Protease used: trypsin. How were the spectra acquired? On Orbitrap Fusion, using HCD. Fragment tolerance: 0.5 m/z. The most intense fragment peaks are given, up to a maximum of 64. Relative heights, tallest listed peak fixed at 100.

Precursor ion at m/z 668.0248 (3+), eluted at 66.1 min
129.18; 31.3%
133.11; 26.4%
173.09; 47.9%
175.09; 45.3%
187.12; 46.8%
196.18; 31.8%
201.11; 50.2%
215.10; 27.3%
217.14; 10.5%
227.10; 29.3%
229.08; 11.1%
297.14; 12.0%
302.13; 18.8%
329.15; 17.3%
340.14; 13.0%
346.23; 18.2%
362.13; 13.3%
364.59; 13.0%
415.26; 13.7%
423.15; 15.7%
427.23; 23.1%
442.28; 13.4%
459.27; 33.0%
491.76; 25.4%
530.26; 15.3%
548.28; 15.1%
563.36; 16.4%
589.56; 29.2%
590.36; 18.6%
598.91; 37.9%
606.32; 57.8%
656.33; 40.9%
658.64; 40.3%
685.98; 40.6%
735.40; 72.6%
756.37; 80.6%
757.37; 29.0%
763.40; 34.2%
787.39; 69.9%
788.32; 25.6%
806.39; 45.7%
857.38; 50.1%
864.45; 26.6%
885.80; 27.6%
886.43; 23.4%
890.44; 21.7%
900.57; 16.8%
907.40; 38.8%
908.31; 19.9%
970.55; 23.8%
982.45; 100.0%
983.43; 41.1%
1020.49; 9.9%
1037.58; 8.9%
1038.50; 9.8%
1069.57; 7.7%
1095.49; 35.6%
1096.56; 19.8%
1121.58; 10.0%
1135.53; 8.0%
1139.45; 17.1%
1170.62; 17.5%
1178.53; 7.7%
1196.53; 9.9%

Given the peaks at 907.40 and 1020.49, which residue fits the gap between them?
Gap: 113.09 | Match: leucine or isoleucine (L/I) | Residue mass: 113.08

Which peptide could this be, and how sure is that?
VEERELPELTAEFIK(carb)R, 90%

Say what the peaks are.
175.09  y1
201.11  a2
229.08  b2
329.15  y2-NH3
340.14  b3-H2O
346.23  y2
427.23  b7(2+)
442.28  y3-NH3
459.27  y3
491.76  b8(2+)
548.28  b9(2+)
598.91  b10(2+)
606.32  y4
735.40  y5
756.37  b6
757.37  b6 isotope
763.40  b13-H2O(2+)
806.39  y6
890.44  y7-NH3
907.40  y7
908.31  y7 isotope
982.45  b8
983.43  b8 isotope
1020.49  y8
1095.49  b9
1096.56  b9 isotope
1178.53  b10-H2O
1196.53  b10